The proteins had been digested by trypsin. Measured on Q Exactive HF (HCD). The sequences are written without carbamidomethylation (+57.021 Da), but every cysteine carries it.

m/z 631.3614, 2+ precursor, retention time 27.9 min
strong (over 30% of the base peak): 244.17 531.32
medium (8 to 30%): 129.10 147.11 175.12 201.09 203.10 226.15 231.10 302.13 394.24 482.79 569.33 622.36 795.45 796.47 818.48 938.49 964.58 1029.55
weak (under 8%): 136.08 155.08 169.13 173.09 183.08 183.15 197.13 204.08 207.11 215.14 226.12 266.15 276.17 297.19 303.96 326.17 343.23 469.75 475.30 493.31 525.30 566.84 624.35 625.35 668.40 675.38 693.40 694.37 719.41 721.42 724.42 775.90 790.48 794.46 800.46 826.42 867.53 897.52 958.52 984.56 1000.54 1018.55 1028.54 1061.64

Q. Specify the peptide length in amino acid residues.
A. A total of 12 residues.

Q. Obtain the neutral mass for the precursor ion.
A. It comes to 1260.708 Da, via (m/z − 1.00728) × 2.

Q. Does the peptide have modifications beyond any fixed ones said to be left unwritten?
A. Nope.

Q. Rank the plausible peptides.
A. EAPPAKVPEVPK [99%]

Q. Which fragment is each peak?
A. 129.10 y1-18; 147.11 y1; 169.13 int VP-28; 173.09 a2; 183.08 b2-18; 197.13 int VP; 201.09 b2; 226.15 y2-18; 244.17 y2; 266.15 int APP; 297.19 int PAK; 326.17 int VPE; 343.23 y3; 394.24 int PPAK; 482.79 y9^2; 493.31 int PPAKV; 531.32 y10^2; 566.84 y11^2; 569.33 y5; 622.36 precursor-18^2; 668.40 y6; 675.38 b7-18; 693.40 b7; 867.53 y8; 964.58 y9; 1000.54 b10-18; 1018.55 b10; 1061.64 y10